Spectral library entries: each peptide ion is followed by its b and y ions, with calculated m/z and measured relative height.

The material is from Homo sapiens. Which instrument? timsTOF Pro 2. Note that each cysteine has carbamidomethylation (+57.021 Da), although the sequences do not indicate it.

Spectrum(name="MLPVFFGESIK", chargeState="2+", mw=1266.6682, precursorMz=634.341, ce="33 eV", mz=np.array([347.229, 476.271, 533.293, 680.361, 827.430, 926.498, 1023.551, 1136.635]), intensity=np.array([36, 83, 100, 35, 14, 15, 18, 83]), label=["y3", "y4", "y5", "y6", "y7", "y8", "y9", "y10"])

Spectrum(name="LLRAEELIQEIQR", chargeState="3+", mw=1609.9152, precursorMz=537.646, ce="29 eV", mz=np.array([416.262, 545.304, 583.356, 673.363, 712.399, 749.423, 786.447, 825.483]), intensity=np.array([95, 49, 44, 65, 73, 44, 47, 100]), label=["y3", "y4", "b5", "y5", "b6", "y12++", "y6", "b7"])

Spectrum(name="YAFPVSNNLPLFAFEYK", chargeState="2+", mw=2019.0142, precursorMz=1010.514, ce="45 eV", mz=np.array([382.176, 439.219, 578.297, 657.324, 893.415, 1014.529, 1241.656, 1442.731]), intensity=np.array([31, 31, 55, 100, 45, 41, 15, 88]), label=["b3", "y3", "b5", "y5", "b8", "y8", "y10", "y12"])

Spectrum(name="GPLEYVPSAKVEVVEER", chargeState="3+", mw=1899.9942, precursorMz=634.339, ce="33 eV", mz=np.array([268.166, 304.162, 397.208, 430.230, 433.204, 494.277, 529.796, 532.273, 573.312, 621.838, 631.341, 659.340, 671.372, 756.393, 817.425, 859.452, 873.967, 987.547, 1145.616, 1242.669]), intensity=np.array([87, 70, 49, 57, 100, 70, 33, 43, 23, 95, 30, 9, 50, 23, 13, 37, 19, 9, 28, 34]), label=["b3", "y2", "b4", "y7++", "y3", "y8++", "y9++", "y4", "y10++", "y11++", "y5", "b6", "y12++", "b7", "y14++", "y7", "y15++", "y8", "y10", "y11"])

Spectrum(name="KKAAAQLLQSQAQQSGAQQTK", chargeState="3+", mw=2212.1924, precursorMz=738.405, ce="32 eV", mz=np.array([248.160, 328.234, 356.229, 360.188, 376.219, 399.271, 424.217, 470.309, 476.801, 488.246, 504.278, 520.317, 523.765, 575.315, 584.346, 587.794, 598.367, 619.864, 631.310, 632.336, 683.894, 695.339, 711.451, 719.368, 747.923, 751.882, 791.439, 808.424, 824.535, 847.427, 855.468, 907.971, 919.498, 943.490, 952.594, 975.485, 979.008, 983.527, 1039.626, 1043.056, 1046.522, 1167.684, 1174.581, 1238.722, 1261.613, 1389.672, 1494.839]), intensity=np.array([16, 37, 58, 50, 20, 28, 38, 25, 41, 51, 33, 100, 20, 41, 38, 24, 35, 58, 8, 38, 59, 44, 50, 70, 20, 11, 8, 17, 9, 53, 9, 19, 60, 36, 17, 9, 60, 10, 9, 17, 19, 19, 32, 8, 36, 50, 8]), label=["y2", "b3", "b7++", "y7++", "y3", "b4", "y8++", "b5", "b9++", "y9++", "y4", "b10++", "y10++", "y5", "b11++", "y11++", "b6", "b12++", "y12++", "y6", "b13++", "y13++", "b7", "y7", "b14++", "y14++", "b15++", "y15++", "b8", "y8", "b17++", "y17++", "b18++", "y18++", "b9", "y9", "y19++", "b19++", "b10", "y20++", "y10", "b11", "y11", "b12", "y12", "y13", "b14"])

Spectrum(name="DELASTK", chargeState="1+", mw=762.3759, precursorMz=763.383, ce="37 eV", mz=np.array([335.193, 358.161, 406.230, 429.198, 519.314]), intensity=np.array([38, 52, 52, 100, 90]), label=["y3", "b3", "y4", "b4", "y5"])

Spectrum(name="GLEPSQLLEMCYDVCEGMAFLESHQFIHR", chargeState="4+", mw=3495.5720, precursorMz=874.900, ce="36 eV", mz=np.array([300.155, 312.178, 462.744, 484.240, 527.265, 572.330, 583.807, 612.299, 657.341, 692.860, 700.389, 725.383, 786.891, 837.448, 838.467, 851.412, 924.480, 931.427, 967.509, 980.961, 1038.475, 1098.550, 1120.007, 1166.607, 1200.022, 1258.581, 1265.542, 1313.675, 1330.063, 1386.605, 1421.644, 1536.666, 1536.671]), intensity=np.array([10, 28, 43, 49, 37, 50, 18, 69, 75, 48, 30, 34, 81, 9, 31, 97, 19, 83, 10, 35, 100, 10, 83, 20, 33, 9, 48, 37, 13, 31, 10, 29, 48]), label=["b3", "y2", "y7++", "b5", "y8++", "y4", "y9++", "b6", "y10++", "y11++", "y5", "b7", "y13++", "y6", "b8", "y14++", "y7", "y15++", "b9", "y16++", "y17++", "b10", "y18++", "y9", "y19++", "b11", "y20++", "y10", "y21++", "y22++", "b12", "b26++", "b13"])

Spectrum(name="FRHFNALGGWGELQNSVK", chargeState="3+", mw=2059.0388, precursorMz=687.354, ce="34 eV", mz=np.array([333.213, 387.196, 441.236, 443.738, 447.256, 472.248, 500.759, 575.315, 593.799, 686.831, 688.399, 702.347, 773.384, 817.441, 864.424, 874.463, 886.468, 943.490, 1000.511, 1060.542, 1117.564, 1174.585, 1243.612]), intensity=np.array([36, 100, 66, 43, 65, 48, 58, 26, 76, 39, 40, 50, 20, 25, 12, 23, 27, 21, 60, 33, 32, 42, 22]), label=["y3", "b6++", "b3", "b7++", "y4", "b8++", "b9++", "y5", "b10++", "b12++", "y6", "b5", "b6", "y7", "b15++", "y8", "b7", "b8", "b9", "y9", "y10", "y11", "b11"])

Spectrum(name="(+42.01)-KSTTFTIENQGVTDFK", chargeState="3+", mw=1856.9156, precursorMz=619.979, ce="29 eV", mz=np.array([258.145, 294.181, 411.224, 575.791, 708.356, 725.365, 821.440, 908.447, 950.483, 1037.490, 1150.574]), intensity=np.array([35, 63, 98, 100, 43, 66, 100, 34, 89, 74, 15]), label=["b2", "y2", "b7++", "y10++", "b6", "b13++", "b7", "y8", "b8", "y9", "y10"])

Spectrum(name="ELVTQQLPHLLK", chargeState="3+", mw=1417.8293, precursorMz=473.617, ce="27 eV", mz=np.array([243.134, 260.197, 373.281, 510.340, 607.393, 720.477, 848.535, 1077.641]), intensity=np.array([48, 28, 100, 62, 94, 45, 50, 44]), label=["b2", "y2", "y3", "y4", "y5", "y6", "y7", "y9"])

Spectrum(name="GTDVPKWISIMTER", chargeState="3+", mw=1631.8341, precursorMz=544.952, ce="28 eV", mz=np.array([274.103, 304.162, 373.172, 405.209, 449.245, 470.225, 492.761, 536.250, 582.316, 598.320, 614.823, 630.842, 649.334, 736.366, 784.399, 849.450, 897.483, 984.515, 1035.529, 1260.677]), intensity=np.array([45, 48, 41, 60, 46, 34, 34, 58, 31, 32, 25, 48, 35, 100, 9, 36, 38, 41, 33, 35]), label=["b3", "y2", "b4", "y3", "b8++", "b5", "b9++", "y4", "y9++", "b6", "b11++", "y10++", "y5", "y6", "b7", "y7", "b8", "b9", "y8", "y10"])

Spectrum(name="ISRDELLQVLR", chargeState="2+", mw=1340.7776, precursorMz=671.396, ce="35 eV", mz=np.array([357.224, 472.251, 628.414, 714.378, 741.498, 827.462, 870.541, 955.521, 985.568]), intensity=np.array([40, 35, 25, 39, 100, 42, 52, 31, 33]), label=["b3", "b4", "y5", "b6", "y6", "b7", "y7", "b8", "y8"])